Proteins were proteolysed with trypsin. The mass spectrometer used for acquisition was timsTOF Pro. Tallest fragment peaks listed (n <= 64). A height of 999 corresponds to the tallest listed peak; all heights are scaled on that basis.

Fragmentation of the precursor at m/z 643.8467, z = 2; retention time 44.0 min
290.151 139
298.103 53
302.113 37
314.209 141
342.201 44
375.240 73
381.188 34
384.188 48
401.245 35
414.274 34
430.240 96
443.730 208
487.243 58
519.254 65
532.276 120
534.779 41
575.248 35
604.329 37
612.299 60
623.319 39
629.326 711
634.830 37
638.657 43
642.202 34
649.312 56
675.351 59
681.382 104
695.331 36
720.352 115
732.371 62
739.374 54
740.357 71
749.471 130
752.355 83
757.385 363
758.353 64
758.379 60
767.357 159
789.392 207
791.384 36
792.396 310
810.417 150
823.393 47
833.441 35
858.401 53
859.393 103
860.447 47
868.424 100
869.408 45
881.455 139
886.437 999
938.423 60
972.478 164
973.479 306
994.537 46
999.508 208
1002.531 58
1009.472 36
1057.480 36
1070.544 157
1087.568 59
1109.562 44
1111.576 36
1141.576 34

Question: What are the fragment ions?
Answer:
y4	414.274
y6 +SC(pam)	675.351
y7 +G	732.371
y8 +G	789.392
y9 +P	886.437
y9++	443.730
y10 +S	973.479
y10++	487.243
b3 +SIL	314.209
b4 +S	401.245
y9-H2O	868.424
y9-NH3	869.408
y11-H2O++	534.779
b11-H2O	1009.472
precursor-H2O++	634.830

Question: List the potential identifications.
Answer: SILSPGGSC(pam)GPIK
Conf.: 99%
Probable second peptide in the scan: FAALEQPEVER (2+, m/z 644.83): b3 290.151, b5 532.276, y5 629.326, b7 757.385, y8 999.508, y9 1070.544